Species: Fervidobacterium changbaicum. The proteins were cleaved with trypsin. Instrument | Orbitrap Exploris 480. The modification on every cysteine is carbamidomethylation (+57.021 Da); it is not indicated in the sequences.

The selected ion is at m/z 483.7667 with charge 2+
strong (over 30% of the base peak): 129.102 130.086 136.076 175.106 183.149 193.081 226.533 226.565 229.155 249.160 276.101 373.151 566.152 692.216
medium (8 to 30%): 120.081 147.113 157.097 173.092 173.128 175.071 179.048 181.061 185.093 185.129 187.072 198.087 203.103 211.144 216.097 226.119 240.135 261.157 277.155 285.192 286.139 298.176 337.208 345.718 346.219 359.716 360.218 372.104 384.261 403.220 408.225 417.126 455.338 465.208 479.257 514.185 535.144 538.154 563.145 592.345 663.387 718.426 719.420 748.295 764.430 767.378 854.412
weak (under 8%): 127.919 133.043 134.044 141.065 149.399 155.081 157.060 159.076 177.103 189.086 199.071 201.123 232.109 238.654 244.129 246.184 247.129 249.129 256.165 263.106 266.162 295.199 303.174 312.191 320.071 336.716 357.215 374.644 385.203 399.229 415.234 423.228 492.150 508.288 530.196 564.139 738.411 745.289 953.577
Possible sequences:
1) TTTALAFNK	near certain, 99%
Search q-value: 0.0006 | Organism: Fervidobacterium changbaicum | Observed mass: 965.519 Da | Peptide ends: one end was not made by the enzyme
Peak assignments:
120.081 → imm(F)
129.102 → y1-H2O
130.086 → y1-NH3
147.113 → y1
175.106 → a2
185.093 → b2-H2O
203.103 → b2
240.135 → y4²⁺
244.129 → y2-NH3
261.157 → y2
286.139 → b3-H2O
408.225 → y3
479.257 → y4
592.345 → y5
663.387 → y6
764.430 → y7